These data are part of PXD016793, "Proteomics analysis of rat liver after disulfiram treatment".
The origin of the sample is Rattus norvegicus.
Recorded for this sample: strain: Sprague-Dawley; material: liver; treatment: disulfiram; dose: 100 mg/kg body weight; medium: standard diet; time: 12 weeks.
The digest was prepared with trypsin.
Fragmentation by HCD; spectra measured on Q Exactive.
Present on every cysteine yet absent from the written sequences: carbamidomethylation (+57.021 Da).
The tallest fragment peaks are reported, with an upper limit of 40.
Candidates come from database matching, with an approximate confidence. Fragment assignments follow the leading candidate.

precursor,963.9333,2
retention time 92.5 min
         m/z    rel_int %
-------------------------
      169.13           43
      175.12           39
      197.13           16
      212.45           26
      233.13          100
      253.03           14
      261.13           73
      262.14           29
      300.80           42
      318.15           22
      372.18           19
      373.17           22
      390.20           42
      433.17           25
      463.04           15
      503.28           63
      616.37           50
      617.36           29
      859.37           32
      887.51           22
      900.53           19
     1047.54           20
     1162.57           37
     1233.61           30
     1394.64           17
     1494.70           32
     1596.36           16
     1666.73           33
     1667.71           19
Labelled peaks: 197.13 is b2-CH4SO, 233.13 is a2, 261.13 is b2, 262.14 is y2, 318.15 is b3, 372.18 is y3-H2O, 373.17 is y3-NH3, 390.20 is y3, 433.17 is b4, 503.28 is y4, 616.37 is y5, 887.51 is y8, 1047.54 is y9, 1162.57 is y10, 1233.61 is y11, 1494.70 is y13, 1666.73 is y15
Match: M(ox)LGDTCADCGTILLQDK (high)
Mods: oxidation on M1 | Formula: C77H131N21O30S3 | Share of listed intensity explained: 67% | Bond coverage: 11 of 16 | Organism: Rattus norvegicus | Measured neutral mass: 1925.852 Da | Order not shown by the fragments: M1-L2, T5-C6, G10-I12, D16-K17